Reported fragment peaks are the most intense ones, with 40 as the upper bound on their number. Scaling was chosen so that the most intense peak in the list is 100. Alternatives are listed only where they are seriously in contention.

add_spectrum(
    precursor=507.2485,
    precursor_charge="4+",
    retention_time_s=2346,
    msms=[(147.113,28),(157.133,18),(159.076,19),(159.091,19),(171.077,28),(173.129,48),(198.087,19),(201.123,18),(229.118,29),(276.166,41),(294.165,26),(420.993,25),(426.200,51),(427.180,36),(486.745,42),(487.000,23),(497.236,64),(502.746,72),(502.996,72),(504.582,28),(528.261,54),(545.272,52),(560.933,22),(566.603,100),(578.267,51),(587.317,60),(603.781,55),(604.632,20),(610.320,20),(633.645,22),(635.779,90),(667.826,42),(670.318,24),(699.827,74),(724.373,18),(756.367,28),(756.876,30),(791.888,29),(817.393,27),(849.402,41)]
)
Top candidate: QSIDALKDWFRDEM[+15.9949]QK
Conf.: probable
Modifications: oxidation on M14
Theoretical neutral mass: 2024.9626 Da
From protein: Eukaryotic translation initiation factor 5B (Eif5b, Q05D44)
Organism: Mus musculus
Measured neutral mass: 2024.965 Da
Fragment annotation:
147.113 y1
159.091 Imm-W
173.129 int. SI-CO
198.087 b2-H2O
201.123 int. SI
229.118 int. ID
426.200 b4-H2O
427.180 b4-NH3
497.236 b5-H2O
502.746 precursor-H2O++++
502.996 precursor-NH3++++
504.582 y11+++
528.261 y12+++
566.603 y13+++
578.267 y8++
603.781 y9-CH4SO++
610.320 b6-H2O
635.779 y9++
667.826 y10-CH4SO++
699.827 y10++
724.373 y11-CH4SO++
756.367 y11++
791.888 y12++
849.402 y13++

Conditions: Origin (species): Mus musculus. enzyme=trypsin. The instrument was Q Exactive, and the fragmentation method was HCD.